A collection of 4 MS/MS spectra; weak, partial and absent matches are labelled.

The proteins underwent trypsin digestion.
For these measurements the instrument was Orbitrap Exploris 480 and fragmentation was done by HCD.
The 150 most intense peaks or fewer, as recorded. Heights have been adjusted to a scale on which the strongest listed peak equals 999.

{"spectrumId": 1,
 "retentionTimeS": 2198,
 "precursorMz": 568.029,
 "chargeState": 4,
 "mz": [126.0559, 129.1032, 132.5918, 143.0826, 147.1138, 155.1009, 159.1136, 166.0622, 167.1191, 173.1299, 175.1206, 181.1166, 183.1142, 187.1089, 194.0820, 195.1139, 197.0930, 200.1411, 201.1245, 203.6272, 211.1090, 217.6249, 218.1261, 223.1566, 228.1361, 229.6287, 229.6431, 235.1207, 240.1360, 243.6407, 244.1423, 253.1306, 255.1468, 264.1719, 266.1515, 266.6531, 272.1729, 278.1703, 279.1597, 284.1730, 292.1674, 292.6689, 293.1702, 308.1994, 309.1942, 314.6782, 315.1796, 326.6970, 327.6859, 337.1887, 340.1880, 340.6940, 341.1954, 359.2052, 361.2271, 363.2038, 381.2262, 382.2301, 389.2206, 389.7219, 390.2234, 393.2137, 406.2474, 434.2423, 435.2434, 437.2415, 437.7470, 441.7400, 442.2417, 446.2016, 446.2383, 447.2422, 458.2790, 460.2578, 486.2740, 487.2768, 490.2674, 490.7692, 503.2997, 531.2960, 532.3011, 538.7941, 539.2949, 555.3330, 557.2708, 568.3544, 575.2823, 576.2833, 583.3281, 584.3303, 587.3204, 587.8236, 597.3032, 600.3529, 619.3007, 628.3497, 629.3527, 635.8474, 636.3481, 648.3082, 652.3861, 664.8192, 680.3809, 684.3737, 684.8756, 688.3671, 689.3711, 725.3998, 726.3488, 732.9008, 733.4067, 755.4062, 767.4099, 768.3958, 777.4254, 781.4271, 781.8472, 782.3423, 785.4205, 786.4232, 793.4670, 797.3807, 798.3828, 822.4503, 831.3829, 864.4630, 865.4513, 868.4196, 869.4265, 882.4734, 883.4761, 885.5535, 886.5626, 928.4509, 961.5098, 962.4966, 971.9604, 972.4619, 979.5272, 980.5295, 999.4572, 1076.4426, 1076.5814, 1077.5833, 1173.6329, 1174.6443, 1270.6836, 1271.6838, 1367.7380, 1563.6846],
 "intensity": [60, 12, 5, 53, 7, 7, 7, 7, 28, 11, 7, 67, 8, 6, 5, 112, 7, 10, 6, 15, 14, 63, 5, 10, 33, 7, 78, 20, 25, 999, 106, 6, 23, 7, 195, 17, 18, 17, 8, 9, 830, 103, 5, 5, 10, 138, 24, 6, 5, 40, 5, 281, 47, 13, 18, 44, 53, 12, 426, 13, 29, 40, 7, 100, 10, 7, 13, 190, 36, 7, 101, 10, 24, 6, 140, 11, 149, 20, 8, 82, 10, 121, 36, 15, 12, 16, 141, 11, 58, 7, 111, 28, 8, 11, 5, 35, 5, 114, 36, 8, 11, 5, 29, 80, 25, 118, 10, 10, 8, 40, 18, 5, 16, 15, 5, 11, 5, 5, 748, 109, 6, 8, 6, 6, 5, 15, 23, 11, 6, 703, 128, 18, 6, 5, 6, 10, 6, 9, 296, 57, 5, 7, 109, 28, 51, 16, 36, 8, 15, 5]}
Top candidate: VQVSLDEHFSKMAAETDPHK
Match probability: 60%
Explained peaks:
y1-H2O	129.1032
y1	147.1138
a2	200.1411
b2-NH3	211.1090
b2	228.1361
y2	284.1730
b3-H2O	309.1942
y3	381.2262
y3 13C	382.2301
y5	597.3032
y16^3	619.3007
y17^3	648.3082
y6	726.3488
y7	797.3807
y7 13C	798.3828
y8	868.4196
y8 13C	869.4265
y16^2	928.4509
y17^2	971.9604
y17^2 13C	972.4619
y9	999.4572

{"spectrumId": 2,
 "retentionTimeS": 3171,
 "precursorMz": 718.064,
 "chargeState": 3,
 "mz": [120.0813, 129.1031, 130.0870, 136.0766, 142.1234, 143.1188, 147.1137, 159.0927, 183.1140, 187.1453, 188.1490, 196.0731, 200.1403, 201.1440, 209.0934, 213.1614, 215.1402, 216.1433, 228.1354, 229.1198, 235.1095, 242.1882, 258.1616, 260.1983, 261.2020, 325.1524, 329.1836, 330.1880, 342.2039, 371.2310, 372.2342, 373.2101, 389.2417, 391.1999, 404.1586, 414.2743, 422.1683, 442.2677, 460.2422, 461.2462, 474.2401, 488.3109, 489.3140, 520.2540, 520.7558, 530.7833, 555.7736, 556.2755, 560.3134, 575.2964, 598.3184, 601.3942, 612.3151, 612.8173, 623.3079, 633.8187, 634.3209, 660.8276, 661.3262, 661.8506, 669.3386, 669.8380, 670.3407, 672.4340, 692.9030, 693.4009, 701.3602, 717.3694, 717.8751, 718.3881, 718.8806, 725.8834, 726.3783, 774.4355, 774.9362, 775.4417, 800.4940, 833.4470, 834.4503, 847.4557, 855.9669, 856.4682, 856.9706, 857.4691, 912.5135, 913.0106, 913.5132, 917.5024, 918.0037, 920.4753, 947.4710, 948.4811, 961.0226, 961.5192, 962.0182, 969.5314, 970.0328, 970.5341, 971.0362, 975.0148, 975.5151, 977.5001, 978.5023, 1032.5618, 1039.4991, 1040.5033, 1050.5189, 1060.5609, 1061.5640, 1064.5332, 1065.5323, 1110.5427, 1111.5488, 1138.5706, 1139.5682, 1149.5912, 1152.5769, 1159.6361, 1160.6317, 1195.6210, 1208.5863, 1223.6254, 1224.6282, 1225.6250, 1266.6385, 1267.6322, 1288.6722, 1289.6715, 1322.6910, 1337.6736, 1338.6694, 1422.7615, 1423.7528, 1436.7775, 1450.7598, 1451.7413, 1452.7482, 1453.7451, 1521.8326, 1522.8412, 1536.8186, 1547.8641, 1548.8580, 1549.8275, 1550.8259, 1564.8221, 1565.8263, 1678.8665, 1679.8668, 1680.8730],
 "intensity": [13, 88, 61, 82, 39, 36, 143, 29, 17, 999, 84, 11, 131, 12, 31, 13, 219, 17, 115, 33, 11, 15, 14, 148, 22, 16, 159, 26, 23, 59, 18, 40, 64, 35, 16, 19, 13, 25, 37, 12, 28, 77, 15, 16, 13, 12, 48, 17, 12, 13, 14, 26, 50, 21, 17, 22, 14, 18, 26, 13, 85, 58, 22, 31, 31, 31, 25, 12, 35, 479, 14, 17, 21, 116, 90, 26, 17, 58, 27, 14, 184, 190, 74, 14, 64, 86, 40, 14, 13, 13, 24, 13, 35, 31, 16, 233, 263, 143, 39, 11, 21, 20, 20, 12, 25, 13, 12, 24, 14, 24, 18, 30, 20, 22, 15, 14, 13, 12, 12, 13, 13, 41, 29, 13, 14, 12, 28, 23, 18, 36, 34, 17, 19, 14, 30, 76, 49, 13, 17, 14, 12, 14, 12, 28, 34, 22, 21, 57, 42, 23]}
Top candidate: TINLYYNNRTVQAIVELK
Match probability: 99%
Explained peaks:
y1-H2O	129.1031
y1-NH3	130.0870
imm(Y)	136.0766
y1	147.1137
a2	187.1453
a2 13C	188.1490
internal IN-CO	200.1403
internal IN-CO 13C	201.1440
internal IV	213.1614
b2	215.1402
b2 13C	216.1433
internal IN	228.1354
internal VE	229.1198
y2-H2O	242.1882
y2	260.1983
y2 13C	261.2020
b3	329.1836
b3 13C	330.1880
internal IVE	342.2039
y3-H2O	371.2310
y3-H2O 13C	372.2342
y3	389.2417
internal NLY	391.1999
a4	414.2743
b4	442.2677
y4	488.3109
y4 13C	489.3140
y5	601.3942
y6	672.4340
y12^2	692.9030
y12^2 13C	693.4009
y13^2	774.4355
y13^2 13C	774.9362
y13^2 13C2	775.4417
y7	800.4940
y14-NH3^2	847.4557
y14^2	855.9669
y14^2 13C	856.4682
y14^2 13C2	856.9706
y14^2 13C3	857.4691
y15^2	912.5135
y15^2 13C	913.0106
y15^2 13C2	913.5132
y16-NH3^2	961.0226
y16-NH3^2 13C	961.5192
y16-NH3^2 13C2	962.0182
y16^2	969.5314
y16^2 13C	970.0328
y16^2 13C2	970.5341
y16^2 13C3	971.0362
b9	1152.5769
y13	1547.8641
y13 13C	1548.8580

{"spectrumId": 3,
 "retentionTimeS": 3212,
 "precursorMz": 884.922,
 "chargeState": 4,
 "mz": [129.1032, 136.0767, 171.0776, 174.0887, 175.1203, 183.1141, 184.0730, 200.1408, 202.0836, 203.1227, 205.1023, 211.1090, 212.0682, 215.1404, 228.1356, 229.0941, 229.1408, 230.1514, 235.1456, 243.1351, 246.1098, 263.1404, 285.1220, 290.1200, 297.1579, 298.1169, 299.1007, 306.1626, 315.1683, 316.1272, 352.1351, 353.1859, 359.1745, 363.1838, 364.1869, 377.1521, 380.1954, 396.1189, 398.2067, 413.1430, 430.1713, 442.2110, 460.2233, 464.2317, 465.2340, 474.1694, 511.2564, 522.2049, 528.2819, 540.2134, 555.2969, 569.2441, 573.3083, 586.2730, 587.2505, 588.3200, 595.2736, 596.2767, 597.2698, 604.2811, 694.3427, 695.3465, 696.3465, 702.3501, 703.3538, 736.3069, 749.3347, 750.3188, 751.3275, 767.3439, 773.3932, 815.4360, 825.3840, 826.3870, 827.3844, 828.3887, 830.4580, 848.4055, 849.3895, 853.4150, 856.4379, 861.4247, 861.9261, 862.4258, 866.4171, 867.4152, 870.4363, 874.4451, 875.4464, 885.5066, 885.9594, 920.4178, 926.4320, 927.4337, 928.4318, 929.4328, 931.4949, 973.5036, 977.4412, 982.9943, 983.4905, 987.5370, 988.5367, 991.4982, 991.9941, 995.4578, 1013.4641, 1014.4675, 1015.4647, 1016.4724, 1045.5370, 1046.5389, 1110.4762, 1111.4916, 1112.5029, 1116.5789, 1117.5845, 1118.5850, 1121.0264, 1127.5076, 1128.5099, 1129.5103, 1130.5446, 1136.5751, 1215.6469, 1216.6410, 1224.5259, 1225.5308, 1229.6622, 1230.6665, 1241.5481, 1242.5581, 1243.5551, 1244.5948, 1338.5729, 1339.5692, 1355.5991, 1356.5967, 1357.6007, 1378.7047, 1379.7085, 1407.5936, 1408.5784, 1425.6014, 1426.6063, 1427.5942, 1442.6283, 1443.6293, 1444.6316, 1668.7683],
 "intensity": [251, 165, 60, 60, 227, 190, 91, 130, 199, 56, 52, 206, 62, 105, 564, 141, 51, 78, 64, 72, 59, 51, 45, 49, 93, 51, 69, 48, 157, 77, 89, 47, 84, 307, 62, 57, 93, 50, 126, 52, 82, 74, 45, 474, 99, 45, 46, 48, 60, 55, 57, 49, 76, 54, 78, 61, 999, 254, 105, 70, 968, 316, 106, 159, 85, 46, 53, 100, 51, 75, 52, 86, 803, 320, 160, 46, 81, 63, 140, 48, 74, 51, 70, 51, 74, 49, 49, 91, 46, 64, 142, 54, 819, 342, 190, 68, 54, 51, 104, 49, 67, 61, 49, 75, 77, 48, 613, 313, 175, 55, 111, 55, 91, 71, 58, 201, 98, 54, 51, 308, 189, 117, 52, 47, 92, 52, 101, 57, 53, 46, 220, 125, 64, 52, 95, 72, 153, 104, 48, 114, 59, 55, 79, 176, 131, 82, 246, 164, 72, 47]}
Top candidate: LNSTGMYVANTKPGGFTIEISNNNSTMVMTGMR
Match probability: 99%
Explained peaks:
imm(Y)	136.0767
internal NS-CO	174.0887
y1	175.1203
internal NS-H2O	184.0730
a2	200.1408
internal NS	202.0836
b2-NH3	211.1090
internal TI	215.1404
b2	228.1356
internal NN	229.0941
b2 13C	229.1408
internal TK	230.1514
internal YV-CO	235.1456
internal IE	243.1351
internal STG	246.1098
internal YV	263.1404
internal TGM	290.1200
b3-H2O	297.1579
internal SNN-H2O	298.1169
y2	306.1626
b3	315.1683
internal SNN	316.1272
internal GMY	352.1351
internal PGGF	359.1745
y3	363.1838
y3 13C	364.1869
internal STGM	377.1521
b4-H2O	398.2067
internal SNNN	430.1713
internal PGGFT	460.2233
y4	464.2317
y4 13C	465.2340
internal PGGFTI	573.3083
b6-H2O	586.2730
b6-NH3	587.2505
y5	595.2736
y5 13C	596.2767
b6	604.2811
y6	694.3427
y6 13C	695.3465
y6 13C2	696.3465
b7-H2O	749.3347
b7-NH3	750.3188
b7-NH3 13C	751.3275
b7	767.3439
y7	825.3840
y7 13C	826.3870
y7 13C2	827.3844
y7 13C3	828.3887
b8-H2O	848.4055
b8-NH3	849.3895
b17-H2O^2	861.4247
b17-NH3^2	861.9261
b17-NH3^2 13C	862.4258
b8	866.4171
b8 13C	867.4152
b17^2	870.4363
b9-NH3	920.4178
y8	926.4320
y8 13C	927.4337
y8 13C2	928.4318
y8 13C3	929.4328
b19^2	991.4982
b19^2 13C	991.9941
y9-H2O	995.4578
y9	1013.4641
y9 13C	1014.4675
y9 13C2	1015.4647
y9 13C3	1016.4724
y10-NH3	1110.4762
y10	1127.5076
y10 13C	1128.5099
y10 13C2	1129.5103
y11-NH3	1224.5259
y11-NH3 13C	1225.5308
y11	1241.5481
y11 13C	1242.5581
y11 13C2	1243.5551
y12-NH3	1338.5729
y12-NH3 13C	1339.5692
y12	1355.5991
y12 13C	1356.5967
y12 13C2	1357.6007
y13-NH3	1425.6014
y13-NH3 13C	1426.6063
y13	1442.6283
y13 13C	1443.6293
y13 13C2	1444.6316

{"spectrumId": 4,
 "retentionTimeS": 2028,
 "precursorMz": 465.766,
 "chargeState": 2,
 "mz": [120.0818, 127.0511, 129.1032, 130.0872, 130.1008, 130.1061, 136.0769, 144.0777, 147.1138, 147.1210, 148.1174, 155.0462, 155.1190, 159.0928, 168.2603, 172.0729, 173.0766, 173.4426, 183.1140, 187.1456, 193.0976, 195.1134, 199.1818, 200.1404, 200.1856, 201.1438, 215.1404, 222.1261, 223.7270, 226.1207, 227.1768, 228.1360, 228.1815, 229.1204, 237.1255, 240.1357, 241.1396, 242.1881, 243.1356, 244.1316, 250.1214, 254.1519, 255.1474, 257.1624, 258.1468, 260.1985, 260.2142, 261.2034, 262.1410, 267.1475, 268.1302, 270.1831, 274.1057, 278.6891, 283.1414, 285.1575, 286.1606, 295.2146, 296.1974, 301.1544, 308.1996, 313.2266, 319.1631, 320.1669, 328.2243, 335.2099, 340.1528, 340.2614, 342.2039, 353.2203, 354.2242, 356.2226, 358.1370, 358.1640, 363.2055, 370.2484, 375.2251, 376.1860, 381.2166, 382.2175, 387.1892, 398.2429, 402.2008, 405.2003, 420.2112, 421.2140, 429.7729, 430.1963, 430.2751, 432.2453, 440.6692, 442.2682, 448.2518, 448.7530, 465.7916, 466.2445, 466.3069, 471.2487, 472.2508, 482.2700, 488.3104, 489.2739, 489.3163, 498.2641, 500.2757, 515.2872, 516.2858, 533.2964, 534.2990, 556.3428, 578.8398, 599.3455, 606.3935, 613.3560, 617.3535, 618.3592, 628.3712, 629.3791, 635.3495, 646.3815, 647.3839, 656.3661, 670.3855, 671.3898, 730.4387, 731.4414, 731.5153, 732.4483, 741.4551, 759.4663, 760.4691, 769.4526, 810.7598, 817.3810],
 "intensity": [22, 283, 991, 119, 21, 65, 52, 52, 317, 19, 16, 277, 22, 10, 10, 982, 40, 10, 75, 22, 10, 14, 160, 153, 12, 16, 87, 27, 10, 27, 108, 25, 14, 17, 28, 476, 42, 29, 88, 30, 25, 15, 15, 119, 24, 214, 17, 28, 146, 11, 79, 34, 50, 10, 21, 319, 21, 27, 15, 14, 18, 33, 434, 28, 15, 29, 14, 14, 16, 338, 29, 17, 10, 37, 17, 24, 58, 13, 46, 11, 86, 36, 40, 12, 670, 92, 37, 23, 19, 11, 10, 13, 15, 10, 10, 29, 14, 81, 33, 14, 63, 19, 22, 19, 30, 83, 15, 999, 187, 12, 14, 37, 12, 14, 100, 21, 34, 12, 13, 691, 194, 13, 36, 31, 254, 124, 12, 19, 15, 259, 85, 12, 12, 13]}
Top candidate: GNLLLTGDK
Match probability: 99%
Explained peaks:
y1-H2O	129.1032
y1-NH3	130.0872
y1-H2O 13C	130.1061
a2	144.0777
y1	147.1138
y1 13C	148.1174
b2-NH3	155.0462
b2	172.0729
b2 13C	173.0766
internal LT-CO	187.1456
internal LL-CO	199.1818
internal NL-CO	200.1404
internal LL-CO 13C	200.1856
internal NL-CO 13C	201.1438
internal LT	215.1404
internal LL	227.1768
internal NL	228.1360
internal LL 13C	228.1815
y2-H2O	244.1316
a3	257.1624
y5-H2O^2	258.1468
y2	262.1410
b3-NH3	268.1302
internal TGD	274.1057
b3	285.1575
b3 13C	286.1606
y3-H2O	301.1544
y3	319.1631
y3 13C	320.1669
internal LLT	328.2243
internal LLL	340.2614
a4	370.2484
b4-NH3	381.2166
b4-NH3 13C	382.2175
internal LTGD	387.1892
b4	398.2429
y4-H2O	402.2008
y4	420.2112
y4 13C	421.2140
y5-H2O	515.2872
y5-H2O 13C	516.2858
y5	533.2964
y5 13C	534.2990
y6-H2O	628.3712
y6-H2O 13C	629.3791
y6	646.3815
y6 13C	647.3839
y7-H2O	741.4551
y7	759.4663
y7 13C	760.4691